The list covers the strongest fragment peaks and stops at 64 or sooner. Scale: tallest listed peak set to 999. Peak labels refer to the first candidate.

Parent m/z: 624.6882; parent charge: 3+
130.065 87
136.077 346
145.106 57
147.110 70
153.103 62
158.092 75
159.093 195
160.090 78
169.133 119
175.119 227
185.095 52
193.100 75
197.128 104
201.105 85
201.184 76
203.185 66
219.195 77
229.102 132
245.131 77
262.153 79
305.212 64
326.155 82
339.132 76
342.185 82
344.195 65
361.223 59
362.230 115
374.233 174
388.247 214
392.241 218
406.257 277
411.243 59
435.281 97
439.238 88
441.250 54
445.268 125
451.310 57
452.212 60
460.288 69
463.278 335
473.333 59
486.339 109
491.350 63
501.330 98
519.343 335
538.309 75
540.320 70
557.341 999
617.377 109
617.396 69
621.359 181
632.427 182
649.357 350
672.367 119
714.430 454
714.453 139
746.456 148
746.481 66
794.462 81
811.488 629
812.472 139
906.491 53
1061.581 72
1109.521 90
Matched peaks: 175.119 is y1, 486.339 is y4, 617.377 is y5, 714.430 is y6, 811.488 is y7, 406.257 is b1, 519.343 is b2, 632.427 is b3, 746.481 is b4, 1061.581 is b7, 158.092 is y1-NH3, 794.462 is y7-NH3, 501.330 is b2-H2O, 491.350 is a2, 326.155 is internal PPM, 342.185 is internal PMI, 439.238 is internal PPMI, 441.250 is internal PMIV, 540.320 is internal PMIVV, 305.212 is intact tag
Best candidate: [iTRAQ8plex]-TLINAEDPPMIVVR
Assignment confidence: 0.99
Modifications: an iTRAQ 8-plex tag on the N-terminus
Theoretical neutral mass: 1871.0493 Da
Precursor mass error: -3.5 ppm
Protein match: Ras GTPase-activating-like protein IQGAP1 (Iqgap1, Q9JKF1)
Neutral mass: 1871.043 Da

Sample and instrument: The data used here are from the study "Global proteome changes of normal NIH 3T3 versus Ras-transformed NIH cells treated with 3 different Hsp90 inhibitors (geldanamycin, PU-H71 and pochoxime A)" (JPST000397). The material is from Mus musculus. Proteolysis was carried out with trypsin. The data come from TripleTOF 5600.